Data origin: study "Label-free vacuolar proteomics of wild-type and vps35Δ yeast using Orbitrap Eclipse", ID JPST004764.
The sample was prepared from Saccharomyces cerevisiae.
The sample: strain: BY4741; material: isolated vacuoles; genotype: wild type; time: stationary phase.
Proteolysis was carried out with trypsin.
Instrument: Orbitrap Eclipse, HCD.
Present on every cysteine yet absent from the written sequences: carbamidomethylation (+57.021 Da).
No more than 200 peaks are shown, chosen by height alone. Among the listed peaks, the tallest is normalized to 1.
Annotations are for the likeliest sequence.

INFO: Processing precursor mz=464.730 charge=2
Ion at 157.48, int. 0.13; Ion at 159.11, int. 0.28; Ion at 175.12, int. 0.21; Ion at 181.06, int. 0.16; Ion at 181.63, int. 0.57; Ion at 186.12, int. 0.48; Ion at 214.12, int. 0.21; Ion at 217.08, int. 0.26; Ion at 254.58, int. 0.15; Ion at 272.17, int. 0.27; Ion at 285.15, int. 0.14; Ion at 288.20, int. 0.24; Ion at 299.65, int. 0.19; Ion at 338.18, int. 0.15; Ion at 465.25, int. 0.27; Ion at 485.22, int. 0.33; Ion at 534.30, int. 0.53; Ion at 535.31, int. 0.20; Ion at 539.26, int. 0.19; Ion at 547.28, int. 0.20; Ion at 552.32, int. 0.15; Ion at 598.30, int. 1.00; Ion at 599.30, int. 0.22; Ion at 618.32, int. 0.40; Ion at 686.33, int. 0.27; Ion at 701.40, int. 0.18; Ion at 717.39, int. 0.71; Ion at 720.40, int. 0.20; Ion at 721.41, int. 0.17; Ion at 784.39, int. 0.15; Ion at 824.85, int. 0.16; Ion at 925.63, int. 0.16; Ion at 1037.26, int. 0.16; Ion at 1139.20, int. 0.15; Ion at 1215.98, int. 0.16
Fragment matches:
175.12	y1 +R
338.18	y2 +Y
485.22	y3 +M[+15.9949]
598.30	y4 +I
299.65	y4 2+
784.39	y6 +SV
534.30	y4-CH4SO
720.40	y6-CH4SO
535.31	y4-CH4SO isotope
599.30	y4 isotope
721.41	y6-CH4SO isotope
Ranking:
1) GSSVIM[+15.9949]YR (very strong, 99%)
PTMs: oxidation on M6
Molecular formula: C39H65N11O13S
Calculated mass: 927.4484 Da
Matched intensity: 36%
Cleavages seen: 5 of 7
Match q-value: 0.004
Source protein: Sphingosine-1-phosphate lyase (DPL1, Q05567)
Residues: 387-394
Species: Saccharomyces cerevisiae
Observed mass: 927.445 Da